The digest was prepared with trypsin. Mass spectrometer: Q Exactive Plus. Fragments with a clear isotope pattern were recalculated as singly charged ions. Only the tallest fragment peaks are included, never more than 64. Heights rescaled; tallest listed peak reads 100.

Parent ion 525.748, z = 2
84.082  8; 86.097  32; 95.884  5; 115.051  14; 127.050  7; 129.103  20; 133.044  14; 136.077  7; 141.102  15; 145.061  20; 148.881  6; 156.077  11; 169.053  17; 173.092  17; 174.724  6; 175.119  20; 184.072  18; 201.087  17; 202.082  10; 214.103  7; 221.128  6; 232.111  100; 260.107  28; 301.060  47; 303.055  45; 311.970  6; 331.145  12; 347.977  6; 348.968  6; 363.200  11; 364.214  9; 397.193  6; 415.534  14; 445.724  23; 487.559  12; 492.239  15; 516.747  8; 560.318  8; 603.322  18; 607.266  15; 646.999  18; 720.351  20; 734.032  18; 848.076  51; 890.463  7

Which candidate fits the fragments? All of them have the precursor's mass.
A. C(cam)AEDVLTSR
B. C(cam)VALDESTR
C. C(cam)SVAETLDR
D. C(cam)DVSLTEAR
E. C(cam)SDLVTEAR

Option B, C(cam)VALDESTR. The number of matched b and y ions is 4 for A, 9 for B, 3 for C, 3 for D and 3 for E.

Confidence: 99%
Fragment annotation: 232.111 = a2+; 86.097 = immonium L/I; 260.107 = b2+; 445.724 = y8++; 720.351 = y6+; 175.119 = y1+; 492.239 = y4+; 607.266 = y5+; 133.044 = a1+; 331.145 = b3+; 363.200 = y3+; 516.747 = precursor-H2O++; 890.463 = y8+